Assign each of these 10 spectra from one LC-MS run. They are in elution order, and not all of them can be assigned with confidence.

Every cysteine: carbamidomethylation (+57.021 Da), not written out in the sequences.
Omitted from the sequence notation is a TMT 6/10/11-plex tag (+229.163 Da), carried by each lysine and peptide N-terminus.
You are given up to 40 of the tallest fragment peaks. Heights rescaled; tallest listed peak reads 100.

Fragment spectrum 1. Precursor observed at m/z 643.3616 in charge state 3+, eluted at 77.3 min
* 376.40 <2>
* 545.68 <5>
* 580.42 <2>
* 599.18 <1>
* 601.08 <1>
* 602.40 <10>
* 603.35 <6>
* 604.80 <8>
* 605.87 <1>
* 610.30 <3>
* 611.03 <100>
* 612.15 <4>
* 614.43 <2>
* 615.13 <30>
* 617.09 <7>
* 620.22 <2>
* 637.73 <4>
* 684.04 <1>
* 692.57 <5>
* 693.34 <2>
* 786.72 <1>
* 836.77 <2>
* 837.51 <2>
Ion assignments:
  602.40 y3 or b4
  611.03 parent-H3PO4^3
  615.13 b8-H3PO4^2 or y7-H3PO4^2
  637.73 parent-H2O^3
  692.57 y8^2
What it could be:
  VTDGISKS[+79.9663]PEK (fairly high)
  VTDGIS[+79.9663]KSPEK (very low)
Elemental formula: C73[13C]12H146N16[15N]3O28P
Bonds covered: 1 of 10
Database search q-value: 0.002
Protein match: Microtubule-associated protein 2 (Map2, P20357)
Observed mass: 1927.063 Da

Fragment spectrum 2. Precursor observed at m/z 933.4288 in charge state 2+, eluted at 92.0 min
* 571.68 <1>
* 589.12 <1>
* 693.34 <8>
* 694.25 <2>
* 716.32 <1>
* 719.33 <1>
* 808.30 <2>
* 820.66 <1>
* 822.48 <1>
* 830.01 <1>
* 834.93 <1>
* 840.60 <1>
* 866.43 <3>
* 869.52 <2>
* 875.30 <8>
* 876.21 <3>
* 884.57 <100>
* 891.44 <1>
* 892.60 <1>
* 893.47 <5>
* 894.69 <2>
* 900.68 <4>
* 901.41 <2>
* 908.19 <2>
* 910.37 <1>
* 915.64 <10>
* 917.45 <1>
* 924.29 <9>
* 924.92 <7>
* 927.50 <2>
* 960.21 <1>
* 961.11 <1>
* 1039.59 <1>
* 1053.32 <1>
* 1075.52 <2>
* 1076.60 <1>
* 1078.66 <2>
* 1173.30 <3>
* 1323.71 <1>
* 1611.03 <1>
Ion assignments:
  693.34 y3
  694.25 y3 M+1
  884.57 parent-H3PO4^2
  924.29 parent-H2O^2
  1075.52 b9-H3PO4
  1076.60 b9-H3PO4 M+1
  1173.30 b9
What it could be:
  SQGSTSNS[+79.9663]DWMK (medium)
  SQGSTS[+79.9663]NSDWMK (very low)
Protein match: Microtubule-associated protein 1B (Map1b, P14873)
Observed mass: 1864.843 Da

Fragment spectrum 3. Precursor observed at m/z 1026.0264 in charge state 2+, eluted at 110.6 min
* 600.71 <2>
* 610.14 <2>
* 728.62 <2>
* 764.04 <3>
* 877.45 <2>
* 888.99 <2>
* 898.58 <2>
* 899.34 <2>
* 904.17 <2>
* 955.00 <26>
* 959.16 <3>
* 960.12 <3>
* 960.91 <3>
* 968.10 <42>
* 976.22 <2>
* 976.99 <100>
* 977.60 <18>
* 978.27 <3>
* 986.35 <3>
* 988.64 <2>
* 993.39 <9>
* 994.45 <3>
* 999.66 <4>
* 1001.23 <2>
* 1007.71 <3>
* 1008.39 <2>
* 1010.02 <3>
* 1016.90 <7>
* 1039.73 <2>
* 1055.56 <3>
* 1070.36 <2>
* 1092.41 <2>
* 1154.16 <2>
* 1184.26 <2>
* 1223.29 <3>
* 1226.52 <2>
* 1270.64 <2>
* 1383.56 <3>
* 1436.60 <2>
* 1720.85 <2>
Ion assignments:
  728.62 b5
  898.58 b7-H3PO4
  955.00 y6
  976.99 parent-H3PO4^2
  999.66 b8-H3PO4
  1055.56 y7
  1226.52 b9
  1720.85 y13
What it could be:
  TGVIQTS[+79.9663]TEQSFSK (low)
  TGVIQT[+79.9663]STEQSFSK (low)
Protein match: Microtubule-associated protein 2 (Map2, P20357)
Observed mass: 2050.038 Da

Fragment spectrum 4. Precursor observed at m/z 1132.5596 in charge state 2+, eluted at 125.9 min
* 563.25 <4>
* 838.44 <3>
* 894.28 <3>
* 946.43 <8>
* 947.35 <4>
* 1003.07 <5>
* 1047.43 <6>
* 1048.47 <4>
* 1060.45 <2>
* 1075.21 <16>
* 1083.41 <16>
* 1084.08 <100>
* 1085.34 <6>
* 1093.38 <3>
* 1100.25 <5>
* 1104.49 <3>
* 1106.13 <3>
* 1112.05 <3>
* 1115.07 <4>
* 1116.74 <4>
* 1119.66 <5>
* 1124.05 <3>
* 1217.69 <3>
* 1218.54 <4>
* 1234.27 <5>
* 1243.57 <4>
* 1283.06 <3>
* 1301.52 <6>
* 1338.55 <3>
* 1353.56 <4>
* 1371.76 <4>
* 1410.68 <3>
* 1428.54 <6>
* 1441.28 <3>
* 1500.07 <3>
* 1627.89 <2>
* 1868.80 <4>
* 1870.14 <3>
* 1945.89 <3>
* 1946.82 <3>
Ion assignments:
  563.25 b3-H2O
  894.28 b8
  946.43 y9
  947.35 y9 M+1
  1047.43 y10
  1048.47 y10 M+1
  1083.41 parent-H3PO4^2
  1104.49 b10
  1119.66 b11-H3PO4
  1217.69 b11
  1353.56 y13-NH3
  1410.68 y14-NH3
  1945.89 b18
  1946.82 b18 M+1
What it could be:
  S[+79.9663]PSGGAAGPLLTPSQSLDGSR (medium)
  SPS[+79.9663]GGAAGPLLTPSQSLDGSR (very low)
Protein match: BTB/POZ domain-containing protein KCTD12 (Kctd12, Q6WVG3)
Observed mass: 2263.105 Da

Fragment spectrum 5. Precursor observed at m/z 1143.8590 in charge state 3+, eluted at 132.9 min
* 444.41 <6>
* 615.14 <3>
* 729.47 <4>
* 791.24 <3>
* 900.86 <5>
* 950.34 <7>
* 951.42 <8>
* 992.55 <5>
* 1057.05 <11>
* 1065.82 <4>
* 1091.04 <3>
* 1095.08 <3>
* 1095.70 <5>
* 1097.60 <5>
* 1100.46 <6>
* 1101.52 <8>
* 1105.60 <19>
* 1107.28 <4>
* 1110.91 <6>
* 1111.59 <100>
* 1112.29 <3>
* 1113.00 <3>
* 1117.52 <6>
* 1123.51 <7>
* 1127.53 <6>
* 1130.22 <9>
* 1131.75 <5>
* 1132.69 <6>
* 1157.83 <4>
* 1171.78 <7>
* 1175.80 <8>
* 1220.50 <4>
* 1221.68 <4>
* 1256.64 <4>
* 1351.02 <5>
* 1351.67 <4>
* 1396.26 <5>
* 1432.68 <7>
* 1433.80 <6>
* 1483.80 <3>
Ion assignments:
  444.41 b2
  729.47 y6
  992.55 y17-H3PO4^2
  1105.60 b18^2
  1111.59 parent-H3PO4^3
  1130.22 b19-H3PO4^2
  1132.69 b9
  1432.68 y12
  1433.80 y12 M+1
What it could be:
  VDNSSLTGESEPQTRS[+79.9663]PDFTNENPLETR (low)
  VDNSSLTGES[+79.9663]EPQTRSPDFTNENPLETR (very low)
Observed mass: 3428.555 Da

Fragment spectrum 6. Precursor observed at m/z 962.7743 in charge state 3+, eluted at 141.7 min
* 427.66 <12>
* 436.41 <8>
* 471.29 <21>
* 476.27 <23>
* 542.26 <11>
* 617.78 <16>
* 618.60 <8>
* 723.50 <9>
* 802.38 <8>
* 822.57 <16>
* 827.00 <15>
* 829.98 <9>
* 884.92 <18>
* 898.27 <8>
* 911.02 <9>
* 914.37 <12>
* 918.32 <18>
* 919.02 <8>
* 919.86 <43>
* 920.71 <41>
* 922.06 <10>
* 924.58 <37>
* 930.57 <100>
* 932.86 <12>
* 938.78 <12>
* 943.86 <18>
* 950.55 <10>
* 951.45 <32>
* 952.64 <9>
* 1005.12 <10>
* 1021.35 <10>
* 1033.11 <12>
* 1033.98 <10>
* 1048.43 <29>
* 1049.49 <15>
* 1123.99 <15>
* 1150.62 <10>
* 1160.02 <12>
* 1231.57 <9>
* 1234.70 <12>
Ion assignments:
  436.41 b6^2
  471.29 y5
  617.78 b9^2 or b10-H3PO4^2
  827.00 y16^2
  884.92 b14^2
  911.02 b15-H2O^2
  919.02 b16-H3PO4^2
  930.57 parent-H3PO4^3
  950.55 y10-H3PO4
  951.45 y9
  952.64 y9 M+1
  1048.43 y10
  1049.49 y10 M+1
  1234.70 b9
What it could be:
  SRSPVDS[+79.9663]PVPASMFAPEPSS[+79.9663]PGAAR (low)
  SRS[+79.9663]PVDSPVPASMFAPEPSS[+79.9663]PGAAR (very low)
  SRSPVDS[+79.9663]PVPASMFAPEPS[+79.9663]SPGAAR (very low)
  SRS[+79.9663]PVDSPVPASMFAPEPS[+79.9663]SPGAAR (very low)
Protein match: GTP-binding protein 1 (Gtpbp1, O08582)
Observed mass: 2885.301 Da

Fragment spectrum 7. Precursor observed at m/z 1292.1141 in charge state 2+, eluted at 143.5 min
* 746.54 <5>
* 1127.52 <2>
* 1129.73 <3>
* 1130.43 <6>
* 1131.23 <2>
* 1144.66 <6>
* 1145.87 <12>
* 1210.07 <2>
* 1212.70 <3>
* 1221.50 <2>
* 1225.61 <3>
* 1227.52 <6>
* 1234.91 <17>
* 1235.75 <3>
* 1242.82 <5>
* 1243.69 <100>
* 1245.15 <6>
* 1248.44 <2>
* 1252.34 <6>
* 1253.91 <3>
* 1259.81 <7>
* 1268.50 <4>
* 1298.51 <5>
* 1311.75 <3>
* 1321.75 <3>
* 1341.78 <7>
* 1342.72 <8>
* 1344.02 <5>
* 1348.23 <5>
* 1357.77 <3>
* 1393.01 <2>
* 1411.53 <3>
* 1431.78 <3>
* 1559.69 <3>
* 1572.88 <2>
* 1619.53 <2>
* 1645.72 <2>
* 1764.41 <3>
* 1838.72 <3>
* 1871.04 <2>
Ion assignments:
  746.54 b6
  1127.52 a9
  1129.73 y9
  1144.66 b10-H3PO4
  1242.82 b10
  1311.75 a11
  1321.75 b11-H2O
  1341.78 y11
What it could be:
  ETTGGAPT[+79.9663]MSPDLEQEQLTIR (very low)
  ETTGGAPTMS[+79.9663]PDLEQEQLTIR (very low)
Observed mass: 2582.214 Da

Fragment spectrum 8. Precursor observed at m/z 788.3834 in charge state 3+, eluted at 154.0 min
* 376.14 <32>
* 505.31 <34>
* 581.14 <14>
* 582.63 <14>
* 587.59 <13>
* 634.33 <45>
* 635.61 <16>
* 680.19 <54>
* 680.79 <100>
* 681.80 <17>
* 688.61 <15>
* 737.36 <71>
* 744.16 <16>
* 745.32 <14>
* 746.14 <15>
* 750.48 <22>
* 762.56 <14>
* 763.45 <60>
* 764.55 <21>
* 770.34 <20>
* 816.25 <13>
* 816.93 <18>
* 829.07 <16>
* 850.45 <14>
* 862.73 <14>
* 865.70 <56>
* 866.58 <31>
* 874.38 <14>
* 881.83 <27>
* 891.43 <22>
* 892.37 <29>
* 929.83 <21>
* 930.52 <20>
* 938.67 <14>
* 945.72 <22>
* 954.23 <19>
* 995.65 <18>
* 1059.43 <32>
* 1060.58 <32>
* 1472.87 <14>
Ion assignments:
  376.14 y1
  505.31 y2
  581.14 b8^2
  634.33 y3
  680.79 b10^2
  763.45 y4
  764.55 y4 M+1
  816.25 b13-H3PO4^2
  865.70 b13^2
  874.38 y5-NH3
  891.43 y5
  929.83 b14^2
  945.72 b15-H3PO4^2
  1059.43 b7
What it could be:
  SYSS[+79.9663]PDITQALQEEEK (low)
  SYS[+79.9663]SPDITQALQEEEK (very low)
  SY[+79.9663]SSPDITQALQEEEK (very low)
  SYSSPDIT[+79.9663]QALQEEEK (very low)
Protein match: Ubiquitin carboxyl-terminal hydrolase 8 (Usp8, Q80U87)
Observed mass: 2362.128 Da

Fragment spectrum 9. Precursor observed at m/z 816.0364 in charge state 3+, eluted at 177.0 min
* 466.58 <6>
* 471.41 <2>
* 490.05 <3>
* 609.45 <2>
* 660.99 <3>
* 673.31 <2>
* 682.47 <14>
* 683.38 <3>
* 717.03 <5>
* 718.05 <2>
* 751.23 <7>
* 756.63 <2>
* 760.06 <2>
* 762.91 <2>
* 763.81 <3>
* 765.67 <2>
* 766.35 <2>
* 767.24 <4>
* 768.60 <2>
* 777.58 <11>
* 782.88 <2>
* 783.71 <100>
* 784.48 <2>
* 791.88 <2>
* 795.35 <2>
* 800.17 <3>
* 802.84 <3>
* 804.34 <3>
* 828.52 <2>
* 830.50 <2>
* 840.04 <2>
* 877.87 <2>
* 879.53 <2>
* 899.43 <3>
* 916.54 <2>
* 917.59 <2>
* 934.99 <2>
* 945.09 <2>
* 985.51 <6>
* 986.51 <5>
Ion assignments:
  682.47 y12^2
  717.03 y13-H3PO4^2
  783.71 parent-H3PO4^3
  916.54 b6
  985.51 b7-H3PO4
  986.51 b7-H3PO4 M+1
What it could be:
  SPFEIIS[+79.9663]PPAS[+79.9663]PPEM[+15.9949]TGQR (low)
  SPFEIIS[+79.9663]PPASPPEM[+15.9949]T[+79.9663]GQR (very low)
Observed mass: 2445.087 Da

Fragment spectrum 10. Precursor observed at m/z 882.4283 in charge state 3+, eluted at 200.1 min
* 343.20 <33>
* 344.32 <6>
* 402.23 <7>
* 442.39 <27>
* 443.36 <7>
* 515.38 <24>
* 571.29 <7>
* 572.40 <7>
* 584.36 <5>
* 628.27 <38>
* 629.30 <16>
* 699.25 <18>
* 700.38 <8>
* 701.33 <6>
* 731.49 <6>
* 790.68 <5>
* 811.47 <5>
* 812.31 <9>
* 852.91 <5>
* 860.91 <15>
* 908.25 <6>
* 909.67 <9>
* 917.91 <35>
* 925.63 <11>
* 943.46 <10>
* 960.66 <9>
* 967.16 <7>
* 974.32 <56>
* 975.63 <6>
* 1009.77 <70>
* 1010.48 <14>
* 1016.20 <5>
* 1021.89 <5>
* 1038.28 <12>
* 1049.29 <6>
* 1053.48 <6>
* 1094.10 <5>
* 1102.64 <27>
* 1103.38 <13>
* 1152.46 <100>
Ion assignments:
  343.20 y3
  402.23 b2
  442.39 y4
  443.36 y4 M+1
  515.38 b3
  571.29 y5
  628.27 y6
  629.30 y6 M+1
  699.25 y7
  700.38 y7 M+1
  812.31 y8
  860.91 b14^2
  917.91 b15^2 or y18-H3PO4^2
  925.63 y9
  960.66 b17-H3PO4^2
  967.16 y18^2
  974.32 b16^2
  1009.77 b17^2
  1038.28 b18^2
  1053.48 b19-H3PO4^2
  1102.64 b19^2
  1103.38 b20-H3PO4^2
  1152.46 b20^2
What it could be:
  TALPTS[+79.9663]GS[+79.9663]STGELELLAGEVPAR (very low)
  TALPTS[+79.9663]GSS[+79.9663]TGELELLAGEVPAR (very low)
  TALPT[+79.9663]SGS[+79.9663]STGELELLAGEVPAR (very low)
  TALPTS[+79.9663]GSST[+79.9663]GELELLAGEVPAR (very low)
Observed mass: 2644.263 Da

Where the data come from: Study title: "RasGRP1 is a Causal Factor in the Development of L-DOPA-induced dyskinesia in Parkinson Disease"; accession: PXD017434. Organism(s): Mus musculus. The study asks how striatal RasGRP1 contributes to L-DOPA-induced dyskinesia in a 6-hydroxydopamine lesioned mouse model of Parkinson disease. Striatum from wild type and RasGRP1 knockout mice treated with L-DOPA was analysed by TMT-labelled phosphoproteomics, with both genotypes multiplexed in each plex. Striatum lysed in RIPA, acetone precipitated, reduced/alkylated, trypsin digested, TMT labelled and pooled; phosphopeptides enriched with Fe-NTA; nanoLC on PepMap C18 (240 min gradient), Orbitrap Fusion SPS-MS3. Sample details: material: striatum; treatment: L-DOPA; extract: phosphopeptide enrichment (Fe-NTA). Protease used: trypsin. Note that the data were acquired on Orbitrap Fusion with CID fragmentation. The fragment scans are low resolution (about ±0.5 m/z).